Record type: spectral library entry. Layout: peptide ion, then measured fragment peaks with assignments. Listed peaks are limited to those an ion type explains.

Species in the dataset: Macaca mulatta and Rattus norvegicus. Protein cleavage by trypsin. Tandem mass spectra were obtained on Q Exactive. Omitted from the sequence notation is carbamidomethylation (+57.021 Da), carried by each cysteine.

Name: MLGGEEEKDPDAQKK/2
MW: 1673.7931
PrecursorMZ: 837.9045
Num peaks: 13
129.102 98 y1-H2O+
130.086 8 y1-NH3+
147.112 14 y1+
217.136 65 a2+
245.132 6 b2+
275.208 7 y2+
474.303 34 y4+
540.280 9 int. PDAQK
686.385 100 y6+
715.841 14 y13++
801.414 21 y7+
989.419 58 b9+
1272.533 9 b12+
Confidence: confident, 99%

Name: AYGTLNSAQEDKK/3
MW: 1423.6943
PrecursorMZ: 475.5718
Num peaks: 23
101.071 5 imm(Q)
102.055 11 imm(E)
129.102 33 y1-H2O+
130.086 8 y1-NH3+
131.081 7 int. GT-CO
136.075 100 imm(Y)
147.112 19 y1+
159.076 7 int. GT
187.143 8 int. TL-CO
207.112 69 a2+
215.137 5 int. TL
228.133 6 int. LN
235.107 7 b2+
275.207 12 y2+
372.224 6 y3-H2O+
516.766 5 y9++
519.275 5 y4+
595.800 8 y11++
647.334 7 y5+
718.366 10 y6+
805.402 17 y7+
902.413 7 y8-NH3+
919.446 21 y8+
Confidence: confident, 99%